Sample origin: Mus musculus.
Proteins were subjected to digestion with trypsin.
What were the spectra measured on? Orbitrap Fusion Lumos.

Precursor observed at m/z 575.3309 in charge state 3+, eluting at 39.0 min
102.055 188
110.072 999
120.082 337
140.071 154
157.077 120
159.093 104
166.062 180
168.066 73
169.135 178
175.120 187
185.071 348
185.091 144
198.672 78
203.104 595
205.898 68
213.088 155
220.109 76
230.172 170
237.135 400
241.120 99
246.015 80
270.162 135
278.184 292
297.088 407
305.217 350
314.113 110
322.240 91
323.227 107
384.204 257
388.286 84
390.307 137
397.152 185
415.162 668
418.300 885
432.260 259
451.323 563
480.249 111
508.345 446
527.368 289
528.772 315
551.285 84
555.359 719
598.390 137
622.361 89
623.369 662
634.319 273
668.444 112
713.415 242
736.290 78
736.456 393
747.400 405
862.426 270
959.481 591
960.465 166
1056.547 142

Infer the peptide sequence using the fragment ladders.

Neutral mass 1722.971 Da (precursor m/z 575.3309, 3+).

Take water plus a proton (19.018) as the start and read the y series from the C-terminus:
y1 175.120: +156.102 = R
y(n) 432.260: +257.140 = a gap, perhaps R + T
y(n) 634.319: +202.059 = a gap, perhaps A + M, or D + S
y(n) 747.400: +113.081 = L/I
y(n) 862.426: +115.026 = D
y(n) 959.481: +97.055 = P
y(n) 1056.547: +97.066 = P
The last y ion falls 667.43 short of MH+, which corresponds to an open gap

Stepping through the b ions from the N-terminus, beginning from a proton (1.007):
b1 418.300: +417.293 = L/I with the terminal +304.21
b2 555.359: +137.059 = H
b3 668.444: +113.085 = L/I

From these steps alone: (tmtpro)-LHLPPDL[gap 202.059][gap 257.140]R. Read L as L or I.

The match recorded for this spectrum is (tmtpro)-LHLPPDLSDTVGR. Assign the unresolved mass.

202.059 Da is SD, whose residues add up to 202.059.
257.140 Da is TVG, whose residues add up to 257.138.
Peptide mass: 1722.959 Da (calculated).

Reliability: 0.99
Peak identities: 110.07 = immonium H, 175.12 = y1, 185.09 = int. PD-CO, 213.09 = int. PD, 278.18 = b2++, 305.22 = intact tag, 390.31 = a1, 418.30 = b1, 432.26 = y4, 480.25 = y9++, 527.37 = a2, 528.77 = y10++, 555.36 = b2, 634.32 = y6, 668.44 = b3, 747.40 = y7, 862.43 = y8, 959.48 = y9, 1056.55 = y10